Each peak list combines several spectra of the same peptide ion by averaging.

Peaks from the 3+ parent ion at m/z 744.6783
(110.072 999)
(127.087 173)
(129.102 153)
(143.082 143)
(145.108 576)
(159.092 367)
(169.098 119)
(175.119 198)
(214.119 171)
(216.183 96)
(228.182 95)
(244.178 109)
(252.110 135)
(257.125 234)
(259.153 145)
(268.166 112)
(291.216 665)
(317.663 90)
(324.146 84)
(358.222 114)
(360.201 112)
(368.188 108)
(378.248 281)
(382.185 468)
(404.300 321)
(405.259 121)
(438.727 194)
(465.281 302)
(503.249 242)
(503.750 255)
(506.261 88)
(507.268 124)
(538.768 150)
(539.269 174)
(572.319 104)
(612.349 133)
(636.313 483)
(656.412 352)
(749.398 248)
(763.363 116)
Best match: (+144.10)-NTFELWHNNC(+57.02)C(+57.02)FSSK(+144.10)
Est. probability: 0.99
Close rivals: none in contention
Modified residues: an iTRAQ 4-plex tag on the N-terminus, carbamidomethylation on C10, carbamidomethylation on C11 and an iTRAQ 4-plex tag on K15
Matched peaks:
- 291.216: y1
- 378.248: y2
- 465.281: y3
- 612.349: y4
- 259.153: b1
- 360.201: b2
- 507.268: b3
- 636.313: b4
- 749.398: b5
- 252.110: int. HN
- 324.146: int. WH
- 110.072: immonium H
- 159.092: immonium W
- 145.108: tag ion

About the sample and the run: Species of origin: Plasmodium falciparum. Note that fragmentation was by HCD.